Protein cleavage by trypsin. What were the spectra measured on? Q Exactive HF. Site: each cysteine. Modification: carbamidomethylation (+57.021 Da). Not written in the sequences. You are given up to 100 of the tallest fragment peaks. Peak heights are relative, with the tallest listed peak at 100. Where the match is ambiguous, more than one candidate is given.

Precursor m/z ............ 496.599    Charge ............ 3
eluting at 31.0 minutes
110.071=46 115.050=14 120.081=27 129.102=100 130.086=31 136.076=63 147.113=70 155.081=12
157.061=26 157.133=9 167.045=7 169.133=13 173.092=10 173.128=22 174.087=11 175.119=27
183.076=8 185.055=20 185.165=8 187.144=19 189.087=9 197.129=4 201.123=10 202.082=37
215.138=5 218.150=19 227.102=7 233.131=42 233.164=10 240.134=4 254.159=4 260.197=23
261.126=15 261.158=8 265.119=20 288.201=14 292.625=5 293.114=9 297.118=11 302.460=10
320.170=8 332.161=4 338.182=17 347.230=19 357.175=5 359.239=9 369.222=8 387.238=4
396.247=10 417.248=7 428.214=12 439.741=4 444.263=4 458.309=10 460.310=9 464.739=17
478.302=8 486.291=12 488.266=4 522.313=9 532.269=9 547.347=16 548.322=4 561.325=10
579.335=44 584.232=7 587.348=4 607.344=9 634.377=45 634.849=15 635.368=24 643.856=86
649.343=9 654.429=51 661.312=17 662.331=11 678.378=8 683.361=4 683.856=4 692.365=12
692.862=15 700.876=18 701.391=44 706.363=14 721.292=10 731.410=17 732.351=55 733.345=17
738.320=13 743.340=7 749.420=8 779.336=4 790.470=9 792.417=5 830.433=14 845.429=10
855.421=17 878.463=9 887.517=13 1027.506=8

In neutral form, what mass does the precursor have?
1486.775 Da, found by subtracting 1.00728 from the m/z and multiplying the difference by 3.

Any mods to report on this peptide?
None.

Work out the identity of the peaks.
mz,ion
147.113,y1
260.197,y2
347.230,y3
460.310,y4
547.347,y5
634.377,y6
790.470,y8
887.517,y9
444.263,y9(2+)
522.313,y10(2+)
579.335,y11(2+)
643.856,y12(2+)
700.876,y13(2+)
202.082,b2
129.102,y1-H2O
130.086,y1-NH3
634.849,y12-H2O(2+)
692.365,y13-NH3(2+)
185.055,b2-NH3
292.625,b5-NH3(2+)
738.320,b7-NH3
662.331,b13-H2O(2+)
174.087,a2
428.214,internal-PGVSS
692.862,y13-NH3(2+) 13C

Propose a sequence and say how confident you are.
1) SNENRPGVSSLSIK: confident, 99%
Likely also present: YENEVALR, charge 2, m/z 497.25; its peaks: y1 175.119, y2 288.201, b2 293.114, y3 359.239, y4 458.309, y5 587.348, y6 701.391, y7 830.433